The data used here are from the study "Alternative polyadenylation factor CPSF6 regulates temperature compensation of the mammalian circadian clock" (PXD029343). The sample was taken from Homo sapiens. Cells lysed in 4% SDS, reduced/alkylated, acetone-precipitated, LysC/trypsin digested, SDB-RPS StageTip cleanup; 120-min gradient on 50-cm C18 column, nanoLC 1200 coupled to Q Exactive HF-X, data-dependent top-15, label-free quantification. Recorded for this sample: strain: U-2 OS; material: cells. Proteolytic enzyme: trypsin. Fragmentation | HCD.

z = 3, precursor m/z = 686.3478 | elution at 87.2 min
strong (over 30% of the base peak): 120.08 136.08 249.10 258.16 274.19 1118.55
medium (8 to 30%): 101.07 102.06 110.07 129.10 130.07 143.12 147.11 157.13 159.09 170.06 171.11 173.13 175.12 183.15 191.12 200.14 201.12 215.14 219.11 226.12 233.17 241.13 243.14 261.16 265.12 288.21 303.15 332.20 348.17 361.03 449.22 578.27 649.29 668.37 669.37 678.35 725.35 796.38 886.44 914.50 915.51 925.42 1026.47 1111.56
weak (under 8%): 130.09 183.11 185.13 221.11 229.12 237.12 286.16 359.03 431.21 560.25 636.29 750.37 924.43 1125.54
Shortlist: {"WVTYFNKPDIDAW(+3.99)ELR": "toss-up, 40%", "another sequence or form": "toss-up, 60%"}
Precursor neutral mass: 2056.022 Da
Labelled peaks:
* 102.06 = imm(E)
* 120.08 = imm(F)
* 136.08 = imm(Y)
* 159.09 = imm(W)
* 175.12 = y1
* 258.16 = a2
* 286.16 = b2
* 288.21 = y2
* 678.35 = y5
* 886.44 = y14²⁺
* 1118.55 = y9